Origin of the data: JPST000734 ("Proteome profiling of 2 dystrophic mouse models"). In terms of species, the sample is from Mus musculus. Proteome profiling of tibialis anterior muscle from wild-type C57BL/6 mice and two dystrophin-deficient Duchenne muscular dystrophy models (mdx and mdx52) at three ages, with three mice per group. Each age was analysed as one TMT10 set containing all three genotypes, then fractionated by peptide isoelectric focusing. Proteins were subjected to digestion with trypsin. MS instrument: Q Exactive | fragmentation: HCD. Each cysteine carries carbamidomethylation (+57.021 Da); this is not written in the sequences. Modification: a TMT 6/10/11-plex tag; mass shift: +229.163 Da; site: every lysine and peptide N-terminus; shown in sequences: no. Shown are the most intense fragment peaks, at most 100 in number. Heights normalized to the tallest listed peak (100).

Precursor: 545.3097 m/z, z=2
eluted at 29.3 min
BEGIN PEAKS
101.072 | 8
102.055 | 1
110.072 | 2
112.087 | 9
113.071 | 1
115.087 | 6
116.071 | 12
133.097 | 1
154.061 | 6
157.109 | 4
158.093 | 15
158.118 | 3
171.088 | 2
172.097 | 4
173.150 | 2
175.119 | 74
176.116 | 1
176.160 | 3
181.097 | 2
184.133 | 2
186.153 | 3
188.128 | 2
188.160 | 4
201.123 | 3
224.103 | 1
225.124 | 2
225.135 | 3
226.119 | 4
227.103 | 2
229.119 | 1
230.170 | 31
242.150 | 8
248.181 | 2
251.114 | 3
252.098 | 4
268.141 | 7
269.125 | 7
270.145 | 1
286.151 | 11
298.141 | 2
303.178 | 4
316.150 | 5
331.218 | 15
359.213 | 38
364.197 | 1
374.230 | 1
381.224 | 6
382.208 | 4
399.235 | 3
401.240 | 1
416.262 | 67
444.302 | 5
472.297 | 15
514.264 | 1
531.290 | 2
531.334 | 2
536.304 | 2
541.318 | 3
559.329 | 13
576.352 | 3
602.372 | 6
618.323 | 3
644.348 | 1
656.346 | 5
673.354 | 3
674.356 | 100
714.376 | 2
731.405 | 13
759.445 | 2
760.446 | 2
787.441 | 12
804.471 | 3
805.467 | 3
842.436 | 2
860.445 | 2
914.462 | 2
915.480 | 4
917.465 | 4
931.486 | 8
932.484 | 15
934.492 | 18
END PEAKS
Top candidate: ELSDLQR
Est. probability: 0.50
Also possible: EISDIQR (confidence 0.50)
Precursor neutral mass: 1088.605 Da
Peak labels (first sequence):
- 101.072: imm Q
- 102.055: imm E
- 112.087: imm R-17
- 157.109: y1-18
- 158.093: y1-17
- 175.119: y1
- 201.123: int. LS
- 229.119: int. DL
- 230.170: intact tag
- 242.150: int. LQ
- 286.151: y2-17
- 298.141: int. LSD-18
- 303.178: y2
- 316.150: int. LSD
- 331.218: a1
- 359.213: b1
- 399.235: y3-17
- 416.262: y3
- 444.302: a2
- 472.297: b2
- 514.264: y4-17
- 531.290: y4
- 531.334: a3
- 536.304: precursor-18^2
- 541.318: b3-18
- 559.329: b3
- 618.323: y5
- 656.346: b4-18
- 674.356: b4
- 714.376: y6-17
- 731.405: y6
- 759.445: a5
- 787.441: b5